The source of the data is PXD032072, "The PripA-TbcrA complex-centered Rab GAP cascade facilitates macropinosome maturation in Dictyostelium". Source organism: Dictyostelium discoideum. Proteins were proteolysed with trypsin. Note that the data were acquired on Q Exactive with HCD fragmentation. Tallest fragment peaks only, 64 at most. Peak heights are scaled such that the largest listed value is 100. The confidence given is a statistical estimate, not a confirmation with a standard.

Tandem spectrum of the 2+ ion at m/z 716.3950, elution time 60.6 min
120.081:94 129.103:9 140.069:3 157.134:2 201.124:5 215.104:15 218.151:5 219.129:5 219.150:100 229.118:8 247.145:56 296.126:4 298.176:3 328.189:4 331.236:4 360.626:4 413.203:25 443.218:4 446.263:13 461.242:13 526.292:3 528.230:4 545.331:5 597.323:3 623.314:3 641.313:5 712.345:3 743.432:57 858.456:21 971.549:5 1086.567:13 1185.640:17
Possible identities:
1. FVVDIDPTVDIAK: 99%
Formula: C66H106N14O21
Precursor error: +6.8 ppm
Share of listed intensity explained: 94%
Bonds covered: 9 of 12
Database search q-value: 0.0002
Protein's organism: Dictyostelium discoideum
Peak labels: {"imm(F)": 120.081, "y1-H2O": 129.103, "y2-NH3": 201.124, "VD internal": 215.104, "y2": 218.151, "a2": 219.150, "DI internal": 229.118, "b2": 247.145, "PTV internal": 298.176, "VDI internal": 328.189, "y3": 331.236, "DPTV internal": 413.203, "VDID internal": 443.218, "y4": 446.263, "b4": 461.242, "PTVDI internal": 526.292, "y5": 545.331, "PTVDIA internal": 597.323, "y7": 743.432, "y8": 858.456, "y9": 971.549, "y10": 1086.567, "y11": 1185.640}